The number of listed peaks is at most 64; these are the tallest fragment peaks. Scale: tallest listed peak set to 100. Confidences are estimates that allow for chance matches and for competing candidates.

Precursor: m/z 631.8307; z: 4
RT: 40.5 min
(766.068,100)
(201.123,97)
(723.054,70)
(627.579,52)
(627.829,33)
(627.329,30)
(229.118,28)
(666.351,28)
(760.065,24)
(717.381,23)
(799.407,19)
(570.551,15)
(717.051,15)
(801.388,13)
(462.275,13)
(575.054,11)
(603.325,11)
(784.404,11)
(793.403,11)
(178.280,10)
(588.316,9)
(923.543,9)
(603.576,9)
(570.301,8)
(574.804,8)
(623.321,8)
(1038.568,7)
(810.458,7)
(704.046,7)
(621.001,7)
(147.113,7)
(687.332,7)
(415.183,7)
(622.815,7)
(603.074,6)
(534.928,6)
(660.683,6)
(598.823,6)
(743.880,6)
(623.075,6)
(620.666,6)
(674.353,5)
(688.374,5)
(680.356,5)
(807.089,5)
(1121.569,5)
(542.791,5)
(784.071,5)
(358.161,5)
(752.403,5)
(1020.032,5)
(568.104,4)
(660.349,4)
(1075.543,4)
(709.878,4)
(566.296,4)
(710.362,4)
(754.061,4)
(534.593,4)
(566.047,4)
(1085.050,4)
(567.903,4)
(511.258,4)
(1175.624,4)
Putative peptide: DLEGLHRAEQSLHDLQERLHK
P(correct): 99%
Modified residues: none | Calculated monoisotopic mass: 2523.2942 Da | Mass error: -0.2 ppm | Matched intensity: 72% | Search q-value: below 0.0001 | Measured neutral mass: 2523.294 Da | Residues whose order the peaks leave open: R7-E9, S11-L12, Q16-H20
Peak labels: [(147.113, "y1"), (810.458, "y6"), (923.543, "y7"), (462.275, "y7^2"), (1038.568, "y8"), (1175.624, "y9"), (588.316, "y9^2"), (688.374, "y11^2"), (752.403, "y12^2"), (620.666, "y15^3"), (666.351, "y16^3"), (704.046, "y17^3"), (723.054, "y18^3"), (766.068, "y19^3"), (574.804, "y19^4"), (603.074, "y20^4"), (229.118, "b2"), (358.161, "b3"), (415.183, "b4"), (511.258, "b9^2"), (743.880, "b13^2"), (801.388, "b14^2"), (534.593, "b14^3"), (793.403, "b20^3"), (201.123, "a2"), (627.329, "prec-H2O^4"), (627.579, "prec-NH3^4"), (534.928, "b14^3 M+1"), (575.054, "y19^4 M+1"), (603.325, "y20^4 M+1"), (603.576, "y20^4 M+2"), (621.001, "y15^3 M+1"), (627.829, "prec-NH3^4 M+1")]

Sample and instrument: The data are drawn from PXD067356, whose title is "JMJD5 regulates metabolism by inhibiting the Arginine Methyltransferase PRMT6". Species listed for the study: Homo sapiens and Mus musculus. Proteolytic enzyme: trypsin. Spectra from Orbitrap Fusion Lumos, fragmentation method HCD.